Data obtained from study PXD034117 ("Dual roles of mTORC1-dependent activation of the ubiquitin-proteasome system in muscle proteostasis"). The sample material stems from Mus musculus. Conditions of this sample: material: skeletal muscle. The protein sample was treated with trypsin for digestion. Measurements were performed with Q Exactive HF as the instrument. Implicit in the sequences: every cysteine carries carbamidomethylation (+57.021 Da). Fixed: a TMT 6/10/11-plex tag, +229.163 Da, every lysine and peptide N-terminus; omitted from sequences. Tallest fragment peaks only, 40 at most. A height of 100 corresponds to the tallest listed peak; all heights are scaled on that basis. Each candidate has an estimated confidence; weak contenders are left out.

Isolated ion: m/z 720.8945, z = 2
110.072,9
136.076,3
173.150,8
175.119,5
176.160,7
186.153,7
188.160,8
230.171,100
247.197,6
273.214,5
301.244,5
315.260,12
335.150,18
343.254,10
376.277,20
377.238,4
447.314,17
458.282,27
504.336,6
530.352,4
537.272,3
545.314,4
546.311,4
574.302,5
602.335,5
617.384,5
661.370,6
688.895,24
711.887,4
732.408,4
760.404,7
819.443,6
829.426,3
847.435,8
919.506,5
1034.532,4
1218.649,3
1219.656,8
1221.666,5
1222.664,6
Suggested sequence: LDSGSASM[Oxidation]AK
Certainty: near certain
Modified residues: oxidation on M8; Formula: C54[13C]8H107N13[15N]2O21S; Calculated mass: 1439.7696 Da; Share of listed intensity explained: 67%; Backbone bonds with an ion: 8 of 9; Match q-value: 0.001; From protein: Long-chain specific acyl-CoA dehydrogenase, mitochondrial (Acadl, P51174); Taxon: Mus musculus; Precursor neutral mass: 1439.774 Da
Interpreted peaks: 376.277 [y1+] | 447.314 [y2+] | 343.254 [b1+] | 458.282 [b2+] | 545.314 [b3+] | 602.335 [b4+] | 760.404 [b6+] | 847.435 [b7+] | 530.352 [y3-CH4SO+] | 617.384 [y4-CH4SO+] | 919.506 [y8-CH4SO+] | 1034.532 [y9-CH4SO+] | 829.426 [b7-H2O+] | 315.260 [a1+] | 732.408 [a6+] | 819.443 [a7+] | 688.895 [parent-CH4SO++] | 711.887 [parent-H2O++] | 230.171 [tag ion]